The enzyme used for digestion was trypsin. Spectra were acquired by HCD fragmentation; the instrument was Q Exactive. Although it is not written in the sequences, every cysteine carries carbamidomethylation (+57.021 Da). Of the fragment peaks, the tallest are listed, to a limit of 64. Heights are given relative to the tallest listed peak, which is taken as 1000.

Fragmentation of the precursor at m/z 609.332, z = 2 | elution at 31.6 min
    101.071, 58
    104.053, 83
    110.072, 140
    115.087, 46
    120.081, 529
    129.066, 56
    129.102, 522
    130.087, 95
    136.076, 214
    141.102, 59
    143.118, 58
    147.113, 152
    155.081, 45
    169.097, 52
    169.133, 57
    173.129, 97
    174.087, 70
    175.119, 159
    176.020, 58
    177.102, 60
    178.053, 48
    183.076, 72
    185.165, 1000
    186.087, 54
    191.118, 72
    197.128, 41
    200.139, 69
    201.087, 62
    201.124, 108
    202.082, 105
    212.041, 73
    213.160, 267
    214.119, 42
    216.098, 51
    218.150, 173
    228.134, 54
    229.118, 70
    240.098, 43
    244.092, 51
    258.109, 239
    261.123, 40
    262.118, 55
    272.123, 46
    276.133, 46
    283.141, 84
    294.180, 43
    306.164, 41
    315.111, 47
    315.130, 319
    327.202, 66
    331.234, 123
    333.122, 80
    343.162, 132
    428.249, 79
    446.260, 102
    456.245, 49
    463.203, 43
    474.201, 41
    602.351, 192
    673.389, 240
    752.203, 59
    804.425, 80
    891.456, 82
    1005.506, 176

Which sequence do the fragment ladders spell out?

For precursor m/z 609.332 and charge 2+: neutral mass 1216.649 Da.

y-ion ladder, read starting at the C-terminus, from H2O plus a proton (19.018):
y1 147.113: +128.095 = K
y2 218.150: +71.037 = A
y3 331.234: +113.084 = L/I
y4 446.260: +115.026 = D
y? 602.351: +156.091 = a gap that may be R, or G + V (this step gives no order)
y? 673.389: +71.038 = A
y? 804.425: +131.036 = M
y? 891.456: +87.031 = S
y? 1005.506: +114.050 = N
From the end of the y ladder to the whole peptide (MH+): 212.15 = a gap that may be L/I + V (this step gives no order)

Series: b; read from: N-terminus; start: a proton (1.007):
b2 213.160: +212.153 = a gap that may be L/I + V (this step gives no order)
b3 327.202: +114.042 = N

These steps get as far as {212.153}NSMA{156.091}DLAK, leaving the gaps open. Mass does not tell L from I, so L stands for either.

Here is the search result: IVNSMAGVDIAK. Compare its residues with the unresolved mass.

IV accounts for the 212.153 gap (calc. 212.152).
GV accounts for the 156.091 gap (calc. 156.090).
Calculated mass 1216.649 Da; observed 1216.649 Da.

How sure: high, 99%
Peak labels: 104.05 -> imm(M), 129.10 -> y1-H2O, 130.09 -> y1-NH3, 147.11 -> y1, 185.17 -> a2, 200.14 -> y2-H2O, 201.12 -> y2-NH3, 213.16 -> b2, 218.15 -> y2, 228.13 -> internal-AGV, 272.12 -> internal-GVD, 315.11 -> internal-NSM-H2O, 327.20 -> b3, 331.23 -> y3, 333.12 -> internal-NSM, 343.16 -> internal-AGVD, 428.25 -> y4-H2O, 446.26 -> y4, 602.35 -> y6, 673.39 -> y7, 804.43 -> y8, 891.46 -> y9, 1005.51 -> y10